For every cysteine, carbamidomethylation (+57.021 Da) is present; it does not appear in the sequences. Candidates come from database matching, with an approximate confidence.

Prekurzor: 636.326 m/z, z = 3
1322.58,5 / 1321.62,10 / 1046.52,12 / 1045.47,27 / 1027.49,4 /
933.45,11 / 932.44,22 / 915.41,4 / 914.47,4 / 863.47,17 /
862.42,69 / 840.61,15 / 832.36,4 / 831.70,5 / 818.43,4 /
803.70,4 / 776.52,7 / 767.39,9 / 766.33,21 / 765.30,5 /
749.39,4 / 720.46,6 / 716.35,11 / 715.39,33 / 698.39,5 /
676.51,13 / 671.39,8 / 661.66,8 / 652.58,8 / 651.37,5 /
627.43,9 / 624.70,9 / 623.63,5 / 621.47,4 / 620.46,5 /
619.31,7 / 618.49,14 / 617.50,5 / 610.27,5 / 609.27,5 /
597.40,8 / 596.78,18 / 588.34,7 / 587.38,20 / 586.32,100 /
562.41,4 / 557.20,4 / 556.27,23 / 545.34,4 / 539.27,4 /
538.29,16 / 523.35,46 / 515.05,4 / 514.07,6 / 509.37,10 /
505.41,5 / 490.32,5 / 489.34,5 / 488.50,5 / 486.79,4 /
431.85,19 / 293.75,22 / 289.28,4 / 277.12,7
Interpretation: NLQTVDFNIFEPSINR, confident
Molecular formula: C85H131N23O27
Calculated monoisotopic mass: 1905.9585 Da
Bond coverage: 11 of 15
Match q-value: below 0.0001
Stretches of unproven order: N1-L2, T4-V5, S13-I14, N15-R16
Fragment ions:
y2: 289.28
y5^2: 293.75
y7^2: 431.85
y4: 489.34
b9^2: 523.35
b5-H2O: 538.29
y9^2: 545.34
b5: 556.27
b5 13C: 557.20
y5: 586.32
y5 13C: 587.38
b10^2: 596.78
b11-H2O^2: 652.58
b11^2: 661.66
b6: 671.39
y11^2: 676.51
y6-NH3: 698.39
y6: 715.39
y6 13C: 716.35
y13^2: 776.52
b7: 818.43
y14^2: 840.61
y7: 862.42
y7 13C: 863.47
b8-H2O: 914.47
b8: 932.44
b8 13C: 933.45
b9-H2O: 1027.49
b9: 1045.47
b9 13C: 1046.52
b11: 1321.62
b11 13C: 1322.58

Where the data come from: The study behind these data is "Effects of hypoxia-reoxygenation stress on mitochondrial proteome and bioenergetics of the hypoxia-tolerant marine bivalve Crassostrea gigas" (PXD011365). Sample source (organism): Magallana gigas. Recorded for this sample: material: gill mitochondria; extract: phosphoprotein-enriched mitochondrial proteins. Digested with trypsin. Fragment tolerance: 0.5 m/z.